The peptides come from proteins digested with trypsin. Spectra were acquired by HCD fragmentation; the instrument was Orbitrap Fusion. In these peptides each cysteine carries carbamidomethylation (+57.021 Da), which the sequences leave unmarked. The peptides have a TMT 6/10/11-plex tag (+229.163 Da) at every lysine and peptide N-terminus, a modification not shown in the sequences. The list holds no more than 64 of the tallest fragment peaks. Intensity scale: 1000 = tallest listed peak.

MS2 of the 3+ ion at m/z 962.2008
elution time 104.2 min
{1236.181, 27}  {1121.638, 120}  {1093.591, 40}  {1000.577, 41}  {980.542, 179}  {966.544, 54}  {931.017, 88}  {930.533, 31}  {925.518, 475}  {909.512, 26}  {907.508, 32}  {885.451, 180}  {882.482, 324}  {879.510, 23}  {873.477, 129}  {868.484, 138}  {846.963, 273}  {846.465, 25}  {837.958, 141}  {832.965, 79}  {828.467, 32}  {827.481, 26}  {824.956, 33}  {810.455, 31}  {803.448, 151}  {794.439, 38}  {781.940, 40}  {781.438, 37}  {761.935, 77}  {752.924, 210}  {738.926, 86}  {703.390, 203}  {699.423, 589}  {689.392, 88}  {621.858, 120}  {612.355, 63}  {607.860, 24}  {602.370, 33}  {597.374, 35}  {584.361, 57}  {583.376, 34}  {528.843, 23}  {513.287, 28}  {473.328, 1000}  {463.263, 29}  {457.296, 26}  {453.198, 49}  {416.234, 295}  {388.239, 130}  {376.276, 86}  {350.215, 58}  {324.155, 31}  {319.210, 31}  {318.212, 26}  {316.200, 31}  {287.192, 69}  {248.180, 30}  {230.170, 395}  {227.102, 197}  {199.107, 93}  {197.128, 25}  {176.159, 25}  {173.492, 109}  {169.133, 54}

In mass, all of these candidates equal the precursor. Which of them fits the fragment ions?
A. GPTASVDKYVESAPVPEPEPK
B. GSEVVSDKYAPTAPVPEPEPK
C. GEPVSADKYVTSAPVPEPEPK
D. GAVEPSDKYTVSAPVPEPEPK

C, which is GEPVSADKYVTSAPVPEPEPK. How many b and y ions match? 19 for A, 15 for B, 24 for C and 21 for D.

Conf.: 99%
Peak labels:
y_2 473.328
y_4 699.423
y_6 925.518
whole tag 230.170
b_13 2+ 882.482
b_2 416.234
b_12 2+ 846.963
b_10 2+ 752.924
b_9 2+ 703.390
internal EP 227.102
b_7 885.451
b_15 2+ 980.542
b_11 2+ 803.448
b_12-H2O 2+ 837.958
a_2 388.239
b_13-H2O 2+ 873.477
y_8 1121.638
b_8 2+ 621.858
internal EP-CO 199.107
b_14 2+ 931.017
y_1 376.276
b_1 287.192
b_4 612.355
y_4 2+ 350.215
y_3-H2O 584.361
internal PV-CO 169.133
internal PEPE 453.198
y_14 2+ 1000.577
b_17 2+ 1093.591
b_11-H2O 2+ 794.439
y_3 602.370
y_6-H2O 907.508
y_5 828.467
internal PEP 324.155
y_5-H2O 810.455
y_6 2+ 463.263
b_3 513.287
internal PVSADK 827.481
internal PV 197.128